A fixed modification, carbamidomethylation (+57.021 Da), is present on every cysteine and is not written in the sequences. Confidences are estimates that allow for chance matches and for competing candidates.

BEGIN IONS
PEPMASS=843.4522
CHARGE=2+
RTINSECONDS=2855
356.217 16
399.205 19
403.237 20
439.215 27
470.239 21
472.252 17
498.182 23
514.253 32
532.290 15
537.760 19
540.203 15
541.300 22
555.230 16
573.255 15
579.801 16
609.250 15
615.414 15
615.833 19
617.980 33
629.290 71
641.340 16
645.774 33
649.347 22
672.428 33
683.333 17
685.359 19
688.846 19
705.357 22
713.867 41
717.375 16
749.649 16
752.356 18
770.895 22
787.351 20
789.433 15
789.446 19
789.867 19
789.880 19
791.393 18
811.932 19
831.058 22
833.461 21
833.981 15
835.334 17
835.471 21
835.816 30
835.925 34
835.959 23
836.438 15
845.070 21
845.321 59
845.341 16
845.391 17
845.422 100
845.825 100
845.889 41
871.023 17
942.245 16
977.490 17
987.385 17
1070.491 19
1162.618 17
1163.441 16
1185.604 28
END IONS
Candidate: LREDDVGTGAGLLEIK
Certainty: 50%
Precursor neutral mass: 1684.890 Da
Ion assignments: 514.25: b_4 | 615.41: y_5 | 629.29: b_5 | 649.35: b_13++ | 672.43: y_6 | 705.36: b_14-NH3++ | 713.87: b_14++

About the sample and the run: This one is from Homo sapiens. Recorded for this sample: material: esophagogastric junction tissue. Proteins were digested with trypsin. MS used: autoflex.